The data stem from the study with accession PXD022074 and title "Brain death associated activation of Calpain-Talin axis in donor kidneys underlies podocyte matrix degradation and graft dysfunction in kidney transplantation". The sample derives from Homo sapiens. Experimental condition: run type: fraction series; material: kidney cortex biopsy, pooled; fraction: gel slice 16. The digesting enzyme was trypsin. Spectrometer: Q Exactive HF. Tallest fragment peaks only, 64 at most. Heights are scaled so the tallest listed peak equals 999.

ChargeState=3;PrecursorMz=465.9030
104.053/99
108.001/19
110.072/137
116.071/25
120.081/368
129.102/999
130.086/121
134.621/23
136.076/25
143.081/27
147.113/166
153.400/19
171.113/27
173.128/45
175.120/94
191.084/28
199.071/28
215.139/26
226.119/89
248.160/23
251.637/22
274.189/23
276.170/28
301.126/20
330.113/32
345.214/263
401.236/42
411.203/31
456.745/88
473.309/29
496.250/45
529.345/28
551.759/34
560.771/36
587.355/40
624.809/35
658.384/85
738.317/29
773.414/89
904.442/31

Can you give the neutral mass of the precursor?
The m/z less the proton mass (1.00728), all multiplied by 3, is 1394.687 Da.

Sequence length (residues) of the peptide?
Residue count: 12.

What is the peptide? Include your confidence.
FKESMDANKPTK
Estimated probability: 0.99

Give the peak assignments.
ion	m/z
y1	147.113
y2	248.160
y3	345.214
y4	473.309
y5	587.355
y6	658.384
y7	773.414
y8	904.442
y9(2+)	496.250
y10(2+)	560.771
y11(2+)	624.809
b2	276.170
b6	738.317
y1-H2O	129.102
y1-NH3	130.086
y2-NH3(2+)	116.071
y10-H2O(2+)	551.759
imm(M)	104.053
imm(F)	120.081

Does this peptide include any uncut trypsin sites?
Count: 1. Location: after K2.

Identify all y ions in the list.
y1, y2, y3, y4, y5, y6, y7, y8, y9, y10 and y11.

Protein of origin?
Growth arrest-specific protein 2 (GAS2, O43903), residues 78 to 89.